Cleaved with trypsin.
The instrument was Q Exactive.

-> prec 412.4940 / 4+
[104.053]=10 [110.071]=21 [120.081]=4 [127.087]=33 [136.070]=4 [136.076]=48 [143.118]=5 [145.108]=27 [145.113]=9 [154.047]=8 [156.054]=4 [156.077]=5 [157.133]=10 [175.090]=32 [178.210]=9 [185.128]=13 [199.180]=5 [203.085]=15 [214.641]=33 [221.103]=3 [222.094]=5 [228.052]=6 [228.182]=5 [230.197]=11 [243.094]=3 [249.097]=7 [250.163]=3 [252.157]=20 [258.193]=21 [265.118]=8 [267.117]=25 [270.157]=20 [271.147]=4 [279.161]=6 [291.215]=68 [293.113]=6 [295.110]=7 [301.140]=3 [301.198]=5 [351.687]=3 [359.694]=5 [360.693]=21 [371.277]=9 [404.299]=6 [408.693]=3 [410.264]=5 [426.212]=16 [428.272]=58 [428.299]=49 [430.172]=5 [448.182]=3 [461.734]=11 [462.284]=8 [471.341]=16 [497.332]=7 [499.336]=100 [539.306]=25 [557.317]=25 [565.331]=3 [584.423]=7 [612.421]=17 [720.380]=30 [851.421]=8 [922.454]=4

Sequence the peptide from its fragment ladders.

The precursor is at m/z 412.4940, its charge is 4+, and its neutral mass is 1645.947 Da.

The y ladder begins at 19.018 (water plus a proton) and is read from the C-terminus:
y1 291.215: +272.197 = K(+144.10)
y2 428.272: +137.057 = H
y3 557.317: +129.045 = E
y4 720.380: +163.063 = Y
y5 851.421: +131.041 = M
y6 922.454: +71.033 = A
From the final y ion to the full peptide (MH+): 724.50 = unidentified residues

b series, N-terminal end first, starting from the mass of a proton (1.007):
b1 258.193: +257.186 = L/I with the terminal +144.10
b2 371.277: +113.084 = L/I
b3 428.299: +57.022 = G
b4 499.336: +71.037 = A
b5 612.421: +113.085 = L/I

Across the two ladders, b 612.421 to the complement of y 922.454: 113.09 = L/I

Calculated mass 1645.947 Da; matched peptide [+144.1021]-ILGALIAMYEHK[+144.1021]. The steps do not tell L from I, so the letters chosen there are not shown by the ladders.

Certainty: very high, 99%
What each peak is: imm. M = 104.05 | imm. H = 110.07 | imm. Y = 136.08 | tag ion = 145.11 | int(AL-CO) = 157.13 | int(AM-CO) = 175.09 | int(AL) = 185.13 | int(AM) = 203.09 | y2²⁺ = 214.64 | a1 = 230.20 | b1 = 258.19 | int(YE-CO) = 265.12 | int(MY-CO) = 267.12 | y3-H2O²⁺ = 270.16 | y3²⁺ = 279.16 | y1 = 291.22 | int(YE) = 293.11 | int(MY) = 295.11 | y4-H2O²⁺ = 351.69 | y4²⁺ = 360.69 | b2 = 371.28 | y2-H2O = 410.26 | y5²⁺ = 426.21 | y2 = 428.27 | b3 = 428.30 | int(YEH) = 430.17 | y6²⁺ = 461.73 | a4 = 471.34 | b4 = 499.34 | y3-H2O = 539.31 | y3 = 557.32 | a5 = 584.42 | b5 = 612.42 | y4 = 720.38 | y5 = 851.42 | y6 = 922.45